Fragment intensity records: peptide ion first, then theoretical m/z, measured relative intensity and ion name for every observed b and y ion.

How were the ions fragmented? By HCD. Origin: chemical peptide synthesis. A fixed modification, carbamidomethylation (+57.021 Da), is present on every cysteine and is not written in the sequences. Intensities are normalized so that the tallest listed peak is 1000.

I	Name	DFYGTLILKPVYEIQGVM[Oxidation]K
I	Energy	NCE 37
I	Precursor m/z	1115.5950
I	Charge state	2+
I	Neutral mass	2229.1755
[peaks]
147.11 [257] y1
263.10 [872] b2
294.15 [1000] y2
426.17 [428] b3
450.24 [443] y4
483.19 [300] b4
578.30 [200] y5
584.24 [500] b5
691.38 [157] y6
697.32 [529] b6
810.40 [271] b7
820.42 [157] y7
919.49 [229] b16++
1179.61 [371] y10
1307.70 [157] y11
$$$$

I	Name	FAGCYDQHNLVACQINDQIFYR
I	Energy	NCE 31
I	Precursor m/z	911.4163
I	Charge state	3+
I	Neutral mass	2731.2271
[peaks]
175.12 [280] y1
219.11 [380] b2
276.13 [120] b3
338.18 [200] y2
436.16 [50] b4
485.25 [410] y3
490.19 [20] b8++
547.21 [300] b9++
598.33 [220] y4
603.75 [250] b10++
653.29 [60] b11++
688.81 [50] b12++
714.26 [40] b6
726.39 [520] y5
832.85 [20] b14++
841.42 [290] y6
955.46 [1000] y7
979.37 [80] b8
1068.55 [540] y8
1093.42 [190] b9
1196.61 [230] y9
1206.50 [230] b10
1257.57 [50] y20++
1293.09 [30] y21++
1305.57 [210] b11
1356.64 [270] y10
1376.61 [130] b12
1427.67 [440] y11
1526.74 [80] y12
1536.64 [30] b13
1753.87 [40] y14
$$$$

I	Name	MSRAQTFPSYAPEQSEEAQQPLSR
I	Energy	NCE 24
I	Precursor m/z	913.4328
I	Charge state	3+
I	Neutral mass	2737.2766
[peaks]
175.12 [60] y1
262.15 [110] y2
375.18 [20] b3
375.24 [30] y3
411.70 [20] b7++
446.22 [10] b4
460.23 [20] b8++
472.29 [910] y4
503.74 [40] b9++
574.28 [70] b5
585.27 [80] b10++
600.35 [320] y5
620.79 [150] b11++
636.81 [50] y11++
669.32 [20] b12++
675.32 [90] b6
728.40 [240] y6
733.84 [30] b13++
749.86 [960] y13++
785.38 [200] y14++
797.87 [40] b14++
799.44 [280] y7
822.39 [580] b7
841.39 [40] b15++
866.91 [10] y15++
905.91 [30] b16++
919.45 [20] b8
928.48 [270] y8
958.95 [220] y17++
970.43 [70] b17++
1005.95 [60] b18++
1006.48 [150] b9
1032.49 [40] y18++
1057.53 [180] y9
1069.98 [40] b19++
1134.01 [90] b20++
1144.56 [290] y10
1169.54 [210] b10
1240.58 [1000] b11
1272.62 [120] y11
1401.66 [50] y12
1466.67 [50] b13
1498.71 [460] y13
1569.75 [60] y14
1594.73 [20] b14
1681.76 [10] b15
$$$$

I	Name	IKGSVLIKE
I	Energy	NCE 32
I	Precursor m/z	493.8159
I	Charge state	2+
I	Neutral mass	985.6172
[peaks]
148.06 [120] y1
242.19 [370] b2
276.16 [670] y2
299.21 [20] b3
389.24 [190] y3
437.27 [730] y8++
485.31 [190] b5
502.32 [110] y4
598.39 [440] b6
601.39 [50] y5
688.42 [60] y6
711.48 [210] b7
745.45 [1000] y7
873.54 [290] y8
$$$$